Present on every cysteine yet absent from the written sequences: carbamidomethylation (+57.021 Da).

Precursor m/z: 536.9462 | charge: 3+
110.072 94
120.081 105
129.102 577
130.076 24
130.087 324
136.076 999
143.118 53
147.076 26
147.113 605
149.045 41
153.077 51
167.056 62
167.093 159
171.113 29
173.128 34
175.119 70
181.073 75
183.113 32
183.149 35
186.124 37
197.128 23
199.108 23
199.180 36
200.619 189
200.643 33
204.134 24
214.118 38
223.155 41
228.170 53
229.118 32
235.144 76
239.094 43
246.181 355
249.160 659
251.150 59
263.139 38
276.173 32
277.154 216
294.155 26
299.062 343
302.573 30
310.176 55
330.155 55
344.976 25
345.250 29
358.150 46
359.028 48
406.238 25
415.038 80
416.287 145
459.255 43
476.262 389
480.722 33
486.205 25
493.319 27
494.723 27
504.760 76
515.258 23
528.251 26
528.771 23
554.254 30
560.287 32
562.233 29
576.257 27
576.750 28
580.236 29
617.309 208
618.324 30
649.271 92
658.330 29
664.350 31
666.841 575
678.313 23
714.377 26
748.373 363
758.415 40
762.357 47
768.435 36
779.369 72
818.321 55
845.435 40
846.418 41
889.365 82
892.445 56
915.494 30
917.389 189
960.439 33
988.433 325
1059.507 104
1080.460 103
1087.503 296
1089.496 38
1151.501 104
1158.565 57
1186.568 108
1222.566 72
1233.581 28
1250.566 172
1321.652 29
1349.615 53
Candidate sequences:
1. IYVNSDRETDAVVK, probability 99%
Modified residues: none
Calculated mass: 1607.8155 Da
Precursor mass error: +0.8 ppm
Intensity explained: 52%
Cleavages seen: 9 of 13
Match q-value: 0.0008
Residues the ladder does not order: S5-D6, R7-D10
Assignments:
- 136.076: immonium Y
- 249.160: a2
- 147.113: y1
- 129.102: y1-H2O
- 666.841: y12^2
- 748.373: y13^2
- 246.181: y2
- 130.087: y1-NH3
- 277.154: b2
- 617.309: y11^2
- 416.287: y4
- 235.144: int(YV-CO)
- 228.170: y2-H2O
- 143.118: int(AV-CO)
- 459.255: y8^2
- 214.118: int(VN)
- 263.139: int(YV)
- 186.124: int(VN-CO)
- 173.128: y3^2
- 480.722: b8-NH3^2
- 960.439: b8-NH3
- 560.287: y10^2
- 345.250: y3
- 171.113: int(AV)
- 658.330: y12-NH3^2

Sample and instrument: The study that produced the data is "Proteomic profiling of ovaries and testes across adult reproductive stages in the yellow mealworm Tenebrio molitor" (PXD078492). Organism(s): Tenebrio molitor. Experimental condition: material: ovary; time: 1 days post-eclosion. For digestion, trypsin was used. Measured on Q Exactive HF (HCD).